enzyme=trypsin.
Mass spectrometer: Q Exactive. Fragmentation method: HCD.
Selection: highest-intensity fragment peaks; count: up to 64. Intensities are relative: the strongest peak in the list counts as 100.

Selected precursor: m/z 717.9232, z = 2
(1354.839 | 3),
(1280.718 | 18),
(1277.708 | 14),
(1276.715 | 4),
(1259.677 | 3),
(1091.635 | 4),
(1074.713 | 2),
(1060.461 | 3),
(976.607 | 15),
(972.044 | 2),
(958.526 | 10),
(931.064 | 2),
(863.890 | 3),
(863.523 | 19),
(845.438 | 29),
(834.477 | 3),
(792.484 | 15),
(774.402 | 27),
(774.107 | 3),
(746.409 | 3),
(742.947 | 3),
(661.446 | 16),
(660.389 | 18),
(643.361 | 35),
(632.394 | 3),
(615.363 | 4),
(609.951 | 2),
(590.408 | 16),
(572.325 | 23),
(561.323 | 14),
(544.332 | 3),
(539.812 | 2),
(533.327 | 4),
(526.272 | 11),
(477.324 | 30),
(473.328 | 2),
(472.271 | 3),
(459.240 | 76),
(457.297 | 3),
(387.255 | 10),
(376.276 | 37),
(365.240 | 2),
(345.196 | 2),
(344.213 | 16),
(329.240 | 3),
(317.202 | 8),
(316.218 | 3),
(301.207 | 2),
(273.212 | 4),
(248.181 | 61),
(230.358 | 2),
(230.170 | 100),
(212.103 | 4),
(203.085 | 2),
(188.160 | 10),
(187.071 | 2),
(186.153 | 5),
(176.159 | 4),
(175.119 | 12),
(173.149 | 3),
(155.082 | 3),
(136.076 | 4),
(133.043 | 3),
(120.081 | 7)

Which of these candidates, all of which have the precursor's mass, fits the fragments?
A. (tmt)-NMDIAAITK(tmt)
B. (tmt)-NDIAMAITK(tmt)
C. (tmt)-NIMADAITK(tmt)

B, sequence (tmt)-NDIAMAITK(tmt).

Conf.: 0.99
Labelled peaks: 230.170 tag ion, 459.240 b2+, 376.276 y1+, 643.361 b4+, 477.324 y2+, 845.438 b6+, 774.402 b5+, 572.325 b3+, 863.523 y6+, 590.408 y3+, 661.446 y4+, 344.213 b1+, 792.484 y5+, 976.607 y7+, 958.526 b7+, 1091.635 y8+, 615.363 a4+, 316.218 a1+, 746.409 a5+, 544.332 a3+, 203.085 int AM